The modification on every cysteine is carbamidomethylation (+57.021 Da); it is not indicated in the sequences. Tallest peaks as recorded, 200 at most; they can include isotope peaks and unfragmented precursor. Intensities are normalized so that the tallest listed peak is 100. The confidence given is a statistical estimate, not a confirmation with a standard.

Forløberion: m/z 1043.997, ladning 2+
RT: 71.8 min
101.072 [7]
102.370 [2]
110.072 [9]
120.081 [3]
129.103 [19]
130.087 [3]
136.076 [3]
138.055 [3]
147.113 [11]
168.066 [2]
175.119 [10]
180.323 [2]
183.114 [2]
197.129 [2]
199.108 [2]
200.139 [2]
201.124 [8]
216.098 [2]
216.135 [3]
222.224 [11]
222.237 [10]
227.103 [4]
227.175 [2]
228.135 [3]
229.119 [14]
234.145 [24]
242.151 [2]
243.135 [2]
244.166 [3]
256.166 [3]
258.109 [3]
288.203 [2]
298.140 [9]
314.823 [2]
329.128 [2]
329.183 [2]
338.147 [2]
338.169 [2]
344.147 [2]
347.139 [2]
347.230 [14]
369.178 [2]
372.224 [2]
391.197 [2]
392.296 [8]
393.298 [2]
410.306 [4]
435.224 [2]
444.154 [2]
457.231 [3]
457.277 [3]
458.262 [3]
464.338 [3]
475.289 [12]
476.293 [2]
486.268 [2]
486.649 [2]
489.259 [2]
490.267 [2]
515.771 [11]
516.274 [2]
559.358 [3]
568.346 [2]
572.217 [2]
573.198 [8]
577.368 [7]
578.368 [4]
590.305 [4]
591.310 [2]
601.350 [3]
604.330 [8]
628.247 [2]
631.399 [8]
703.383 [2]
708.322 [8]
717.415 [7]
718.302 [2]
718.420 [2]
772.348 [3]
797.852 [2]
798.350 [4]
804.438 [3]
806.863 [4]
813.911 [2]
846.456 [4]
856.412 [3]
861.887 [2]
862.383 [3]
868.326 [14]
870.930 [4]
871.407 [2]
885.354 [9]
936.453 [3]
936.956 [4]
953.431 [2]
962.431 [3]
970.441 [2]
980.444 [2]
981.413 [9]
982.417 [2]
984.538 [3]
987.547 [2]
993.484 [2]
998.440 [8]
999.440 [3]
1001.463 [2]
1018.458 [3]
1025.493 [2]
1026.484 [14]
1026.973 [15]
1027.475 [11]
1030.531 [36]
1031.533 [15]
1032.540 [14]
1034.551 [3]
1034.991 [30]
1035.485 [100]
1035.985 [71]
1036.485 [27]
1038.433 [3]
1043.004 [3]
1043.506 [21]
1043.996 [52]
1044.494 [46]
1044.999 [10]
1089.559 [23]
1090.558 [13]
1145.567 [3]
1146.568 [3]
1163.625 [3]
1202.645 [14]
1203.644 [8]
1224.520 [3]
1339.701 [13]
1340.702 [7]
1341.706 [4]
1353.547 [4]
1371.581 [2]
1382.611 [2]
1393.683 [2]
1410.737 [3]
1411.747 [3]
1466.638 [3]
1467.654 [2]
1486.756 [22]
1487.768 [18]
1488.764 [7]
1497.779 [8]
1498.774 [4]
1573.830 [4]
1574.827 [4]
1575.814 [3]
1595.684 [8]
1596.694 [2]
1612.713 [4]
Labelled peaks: 147.11 is y_1 | 234.15 is y_2 | 347.23 is y_3 | 475.29 is y_4 | 604.33 is y_5 | 717.42 is y_6 | 846.46 is y_7 | 1089.56 is y_9 | 1202.65 is y_10 | 1339.70 is y_11 | 1410.74 is y_12 | 1497.78 is y_13 | 813.91 is y_14 2+ | 870.93 is y_15 2+ | 936.45 is y_16 2+ | 216.10 is b_2 | 347.14 is b_3 | 885.35 is b_8 | 998.44 is b_9 | 1612.71 is b_14 | 806.86 is b_14 2+ | 129.10 is y_1-H2O | 130.09 is y_1-NH3 | 216.14 is y_2-H2O | 457.28 is y_4-H2O | 458.26 is y_4-NH3 | 329.13 is b_3-H2O | 444.15 is b_4-NH3 | 572.22 is b_5-H2O | 573.20 is b_5-NH3 | 868.33 is b_8-NH3 | 981.41 is b_9-NH3 | 1038.43 is b_10-NH3 | 1224.52 is b_11-NH3 | 1353.55 is b_12-NH3 | 1466.64 is b_13-NH3 | 1595.68 is b_14-NH3 | 797.85 is b_14-H2O 2+ | 798.35 is b_14-NH3 2+ | 861.89 is b_15-H2O 2+ | 962.43 is b_17-NH3 2+ | 101.07 is a_1 | 970.44 is a_9 | 1034.99 is p-H2O 2+ | 1035.49 is p-NH3 2+ | 1044.00 is p 2+ | 183.11 is internal LS-H2O | 201.12 is internal LS | 242.15 is internal QL | 243.14 is internal EL | 258.11 is internal EQ | 329.18 is internal QLS | 110.07 is imm H | 476.29 is y_4 isotope | 718.42 is y_6 isotope | 862.38 is b_15-H2O 2+ isotope | 936.96 is y_16 2+ isotope | 982.42 is b_9-NH3 isotope | 999.44 is b_9 isotope | 1035.99 is p-NH3 2+ isotope | 1036.49 is p-NH3 2+ 2nd isotope | 1044.49 is p 2+ isotope | 1045.00 is p 2+ 2nd isotope | 1090.56 is y_9 isotope | 1203.64 is y_10 isotope | 1340.70 is y_11 isotope | 1341.71 is y_11 2nd isotope | 1411.75 is y_12 isotope | 1467.65 is b_13-NH3 isotope | 1498.77 is y_13 isotope | 1596.69 is b_14-NH3 isotope
Best hit: QSMNESAHLGWELEQLSK
Confidence in the match: high, 99%
PTMs: none; Elemental formula: C89H139N25O31S; Cleavages seen: 15 of 17; Species: Homo sapiens; Observed mass: 2085.979 Da; Stretches of unproven order: Q1-S2, G10-W11

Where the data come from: The biological material was derived from Homo sapiens. Peptides were produced with trypsin as the protease. Fragmentation technique: HCD.